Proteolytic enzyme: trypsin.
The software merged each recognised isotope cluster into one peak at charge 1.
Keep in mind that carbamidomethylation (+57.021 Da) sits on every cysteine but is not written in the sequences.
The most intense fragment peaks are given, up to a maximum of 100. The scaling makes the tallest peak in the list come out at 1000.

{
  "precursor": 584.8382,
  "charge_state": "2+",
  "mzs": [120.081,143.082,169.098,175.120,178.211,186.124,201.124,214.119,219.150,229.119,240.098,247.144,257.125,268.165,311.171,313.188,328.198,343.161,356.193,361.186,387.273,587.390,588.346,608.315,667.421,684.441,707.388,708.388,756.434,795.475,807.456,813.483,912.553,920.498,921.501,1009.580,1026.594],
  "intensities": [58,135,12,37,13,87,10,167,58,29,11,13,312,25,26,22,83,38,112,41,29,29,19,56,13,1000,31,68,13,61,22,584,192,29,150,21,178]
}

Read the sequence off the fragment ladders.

The precursor sits at m/z 584.8382 with charge 2+, so the neutral mass is 1167.662 Da.

From the C-terminus, the y series, with water plus one proton (19.018) as its origin:
y1 175.120: +156.102 = R
y3 387.273: +212.153 = a gap (could be L/I + V, in either order)
y5 587.390: +200.117 = a gap (could be L/I + S, or T + V, in either order)
y6 684.441: +97.051 = P
y7 813.483: +129.042 = E
y8 912.553: +99.070 = V
y9 1026.594: +114.041 = N
From the end of the y ladder to the whole peptide (MH+): 142.08 = perhaps A + A

b ladder, read from the N-terminal end, beginning with a proton (1.007):
b? 143.082: +142.075 = perhaps A + A
b? 257.125: +114.043 = N
b? 356.193: +99.068 = V

Reading, N- to C-terminus: <gap 142.075>NVEP<gap 200.117><gap 212.153>R (unresolved stretches are given as masses).

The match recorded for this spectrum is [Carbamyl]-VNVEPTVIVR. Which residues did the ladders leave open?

142.075: [Carbamyl]-V, 142.074 by calculation
200.117: TV, 200.116 by calculation
212.153: IV, 212.152 by calculation
Total: 1167.661 Da calculated, 1167.662 Da from the precursor.

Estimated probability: 85%
Marked peaks: 143.082 -> b1; 175.120 -> y1; 186.124 -> int(NV-CO); 201.124 -> int(TV); 214.119 -> int(NV); 229.119 -> int(VE); 240.098 -> b2-NH3; 257.125 -> b2; 328.198 -> a3; 343.161 -> int(NVE); 356.193 -> b3; 387.273 -> y3; 587.390 -> y5; 667.421 -> y6-NH3; 684.441 -> y6; 795.475 -> y7-H2O; 813.483 -> y7; 912.553 -> y8; 1026.594 -> y9